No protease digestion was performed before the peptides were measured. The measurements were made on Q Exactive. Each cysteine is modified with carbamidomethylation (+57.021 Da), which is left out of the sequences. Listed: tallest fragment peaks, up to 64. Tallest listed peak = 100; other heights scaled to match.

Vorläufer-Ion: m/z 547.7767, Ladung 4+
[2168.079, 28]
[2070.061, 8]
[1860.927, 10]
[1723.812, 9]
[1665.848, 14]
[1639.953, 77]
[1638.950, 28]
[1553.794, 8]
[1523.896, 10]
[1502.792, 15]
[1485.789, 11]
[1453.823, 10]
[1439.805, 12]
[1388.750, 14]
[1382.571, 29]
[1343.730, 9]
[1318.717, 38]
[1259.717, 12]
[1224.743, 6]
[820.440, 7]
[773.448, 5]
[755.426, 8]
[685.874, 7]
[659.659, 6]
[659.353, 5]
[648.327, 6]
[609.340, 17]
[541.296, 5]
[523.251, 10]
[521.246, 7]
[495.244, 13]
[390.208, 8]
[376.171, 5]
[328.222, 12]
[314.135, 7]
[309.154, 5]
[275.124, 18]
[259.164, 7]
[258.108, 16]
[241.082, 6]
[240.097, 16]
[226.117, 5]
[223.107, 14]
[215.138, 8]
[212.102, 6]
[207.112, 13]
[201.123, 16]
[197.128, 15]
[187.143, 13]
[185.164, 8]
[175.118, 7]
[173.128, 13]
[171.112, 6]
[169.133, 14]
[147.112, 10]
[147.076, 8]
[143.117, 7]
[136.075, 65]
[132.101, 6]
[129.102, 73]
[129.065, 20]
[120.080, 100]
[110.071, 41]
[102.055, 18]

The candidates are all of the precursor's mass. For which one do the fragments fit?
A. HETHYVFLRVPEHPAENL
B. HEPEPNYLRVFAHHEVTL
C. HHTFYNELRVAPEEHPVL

HHTFYNELRVAPEEHPVL, listed as C.

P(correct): 0.99
Marked peaks:
  120.08 Imm-F
  136.08 Imm-Y
  110.07 Imm-H
  275.12 b2
  102.06 Imm-E
  1502.79 y13
  1388.75 y12
  1665.85 y14
  328.22 y3
  1259.72 y11
  1723.81 b14
  685.87 y12-H2O++
  132.10 y1
  376.17 b3